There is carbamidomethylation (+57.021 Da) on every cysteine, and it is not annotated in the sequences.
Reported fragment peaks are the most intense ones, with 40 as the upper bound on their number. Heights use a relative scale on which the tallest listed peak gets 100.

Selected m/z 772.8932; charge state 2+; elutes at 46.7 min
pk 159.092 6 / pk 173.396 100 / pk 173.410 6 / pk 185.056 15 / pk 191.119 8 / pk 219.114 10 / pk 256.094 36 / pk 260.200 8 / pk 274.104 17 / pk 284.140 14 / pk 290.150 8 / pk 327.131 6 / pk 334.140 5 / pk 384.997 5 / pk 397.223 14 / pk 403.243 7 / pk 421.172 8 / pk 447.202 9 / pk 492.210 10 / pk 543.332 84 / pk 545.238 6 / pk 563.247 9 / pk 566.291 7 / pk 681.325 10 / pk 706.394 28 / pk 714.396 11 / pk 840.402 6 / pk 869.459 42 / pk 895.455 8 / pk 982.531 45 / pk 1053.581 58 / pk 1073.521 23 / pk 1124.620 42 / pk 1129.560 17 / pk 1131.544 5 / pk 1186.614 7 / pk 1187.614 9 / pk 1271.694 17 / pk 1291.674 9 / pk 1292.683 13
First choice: DSAFAALYYPWIK
Chance of being right: 99%
Mods: none
Elemental formula: C77H105N15O19
Bond coverage: 8 of 12
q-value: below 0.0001
Source protein: Phage tail sheath protein (FEAC_28460, A0A0D8FR14)
Residues whose order the peaks leave open: D1-A3, P10-W11, I12-K13
Ions assigned: 543.332 [y4] | 1053.581 [y8] | 982.531 [y7] | 869.459 [y6] | 1124.620 [y9] | 256.094 [b3-H2O] | 706.394 [y5] | 274.104 [b3] | 1271.694 [y10] | 185.056 [b2-H2O] | 284.140 [internal-PW] | 397.223 [internal-PWI] | 219.114 [internal-AF] | 492.210 [b5] | 447.202 [internal-YPW] | 563.247 [b6] | 191.119 [internal-AF-CO] | 260.200 [y2] | 421.172 [b4] | 290.150 [internal-AFA] | 159.092 [imm W] | 545.238 [b6-H2O]

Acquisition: Sample from Ferrimicrobium acidiphilum DSM 19497. Cells lysed in 1% SDS with sonication, reduced with TCEP, alkylated with iodoacetamide, chloroform-methanol precipitated, trypsin digested, SepPak cleaned, basic reverse phase fractionated into 12 fractions; nano C18 LC on Orbitrap Fusion, DDA HCD. Digestion was done with trypsin. Instrument used: Orbitrap Fusion. Fragmentation used: HCD.